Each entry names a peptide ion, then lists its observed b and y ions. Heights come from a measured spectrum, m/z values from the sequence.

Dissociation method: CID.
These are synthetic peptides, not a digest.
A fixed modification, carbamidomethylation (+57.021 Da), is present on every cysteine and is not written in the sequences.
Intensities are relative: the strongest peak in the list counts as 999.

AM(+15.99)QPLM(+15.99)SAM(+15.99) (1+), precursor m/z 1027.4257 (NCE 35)
mz 471.158, int 60, ion y_4; mz 557.275, int 60, ion b_5; mz 681.295, int 999, ion y_6; mz 704.311, int 340, ion b_6; mz 791.343, int 300, ion b_7
mz 809.353, int 240, ion y_7; mz 862.380, int 659, ion b_8; mz 956.389, int 20, ion y_8

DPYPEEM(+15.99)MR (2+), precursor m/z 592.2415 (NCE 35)
mz 213.087, int 40, ion b_2; mz 306.159, int 10, ion y_2; mz 376.150, int 340, ion b_3; mz 404.670, int 160, ion y_6^2; mz 453.195, int 20, ion y_3
mz 473.203, int 20, ion b_4; mz 486.202, int 839, ion y_7^2; mz 534.728, int 80, ion y_8^2; mz 582.237, int 70, ion y_4; mz 711.280, int 50, ion y_5
mz 808.333, int 999, ion y_6; mz 971.396, int 50, ion y_7

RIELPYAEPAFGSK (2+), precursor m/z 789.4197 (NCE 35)
mz 234.145, int 20, ion y_2; mz 270.192, int 20, ion b_2; mz 291.166, int 90, ion y_3; mz 399.235, int 130, ion b_3; mz 438.235, int 140, ion y_4
mz 485.237, int 10, ion y_9^2; mz 486.761, int 20, ion b_8^2; mz 509.272, int 30, ion y_5; mz 512.319, int 160, ion b_4; mz 535.287, int 30, ion b_9^2
mz 570.806, int 20, ion b_10^2; mz 590.306, int 10, ion y_11^2; mz 606.325, int 749, ion y_6; mz 609.372, int 20, ion b_5; mz 644.340, int 10, ion b_11^2
mz 672.851, int 20, ion b_12^2; mz 735.367, int 80, ion y_7; mz 772.435, int 190, ion b_6; mz 806.404, int 50, ion y_8; mz 843.472, int 200, ion b_7
mz 969.468, int 10, ion y_9; mz 972.515, int 999, ion b_8; mz 1066.520, int 160, ion y_10; mz 1069.568, int 20, ion b_9; mz 1140.605, int 220, ion b_10
mz 1179.604, int 100, ion y_11; mz 1287.673, int 160, ion b_11; mz 1344.695, int 90, ion b_12; mz 1421.731, int 20, ion y_13; mz 1431.727, int 60, ion b_13

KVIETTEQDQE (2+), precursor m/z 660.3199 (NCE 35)
mz 228.171, int 30, ion b_2; mz 276.119, int 30, ion y_2; mz 341.255, int 150, ion b_3; mz 391.146, int 50, ion y_3; mz 401.221, int 30, ion b_7^2
mz 465.251, int 20, ion b_8^2; mz 470.297, int 160, ion b_4; mz 519.205, int 150, ion y_4; mz 522.764, int 120, ion b_9^2; mz 571.345, int 220, ion b_5
mz 586.793, int 999, ion b_10^2; mz 648.247, int 70, ion y_5; mz 672.393, int 50, ion b_6; mz 749.295, int 140, ion y_6; mz 801.435, int 240, ion b_7
mz 850.342, int 260, ion y_7; mz 929.494, int 250, ion b_8; mz 979.385, int 250, ion y_8; mz 1044.521, int 150, ion b_9; mz 1092.469, int 50, ion y_9
mz 1172.579, int 120, ion b_10; mz 1191.538, int 20, ion y_10

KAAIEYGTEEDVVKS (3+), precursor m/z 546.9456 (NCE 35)
mz 216.644, int 30, ion y_4^2; mz 234.145, int 100, ion y_2; mz 333.213, int 60, ion y_3; mz 338.687, int 10, ion b_6^2; mz 367.198, int 20, ion b_7^2
mz 384.261, int 50, ion b_4; mz 403.201, int 20, ion y_7^2; mz 417.721, int 40, ion b_8^2; mz 432.282, int 40, ion y_4; mz 453.724, int 30, ion y_8^2
mz 482.243, int 90, ion b_9^2; mz 513.303, int 110, ion b_5; mz 563.767, int 20, ion y_10^2; mz 604.278, int 40, ion b_11^2; mz 628.288, int 20, ion y_11^2
mz 653.812, int 100, ion b_12^2; mz 676.366, int 140, ion b_6; mz 684.830, int 20, ion y_12^2; mz 703.346, int 689, ion b_13^2; mz 720.349, int 20, ion y_13^2
mz 733.388, int 40, ion b_7; mz 755.867, int 90, ion y_14^2; mz 767.393, int 999, ion b_14^2; mz 805.394, int 40, ion y_7; mz 834.436, int 30, ion b_8
mz 963.478, int 30, ion b_9; mz 1405.685, int 40, ion b_13